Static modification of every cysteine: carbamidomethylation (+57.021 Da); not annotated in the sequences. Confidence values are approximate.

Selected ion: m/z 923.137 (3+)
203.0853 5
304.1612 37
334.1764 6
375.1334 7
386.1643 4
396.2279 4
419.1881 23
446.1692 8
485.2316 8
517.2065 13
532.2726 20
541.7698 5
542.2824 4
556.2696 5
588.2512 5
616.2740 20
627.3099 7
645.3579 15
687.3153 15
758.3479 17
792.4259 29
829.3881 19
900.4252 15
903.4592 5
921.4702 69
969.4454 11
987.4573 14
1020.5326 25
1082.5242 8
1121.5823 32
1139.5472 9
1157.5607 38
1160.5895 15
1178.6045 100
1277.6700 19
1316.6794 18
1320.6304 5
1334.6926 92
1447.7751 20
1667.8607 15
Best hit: AMGDAAVAAAASIGYIGVGTVEFLLDER
Chance of being right: 99%
Other contenders: none
Modifications: none; Order not fixed by the main ion series: A1-M2, G3-D4, E27-R28
Fragment matches: b2 203.0853 | y2 304.1612 | internal IGY 334.1764 | b4 375.1334 | y3 419.1881 | b5 446.1692 | b6 517.2065 | y4 532.2726 | b7 616.2740 | y5 645.3579 | b8 687.3153 | b9 758.3479 | y6 792.4259 | b10 829.3881 | b11 900.4252 | y7-H2O 903.4592 | y7 921.4702 | b12-H2O 969.4454 | b12 987.4573 | y8 1020.5326 | b13-H2O 1082.5242 | y9 1121.5823 | b14-H2O 1139.5472 | b14 1157.5607 | y10-H2O 1160.5895 | y10 1178.6045 | y11 1277.6700 | y12-H2O 1316.6794 | b15 1320.6304 | y12 1334.6926 | y13 1447.7751 | y15 1667.8607

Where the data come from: Species: Arabidopsis thaliana. Protease used: trypsin. The instrument used was Q Exactive HF. These are deconvoluted peaks, so an ion of higher charge, the precursor included, can appear at its 1+ m/z.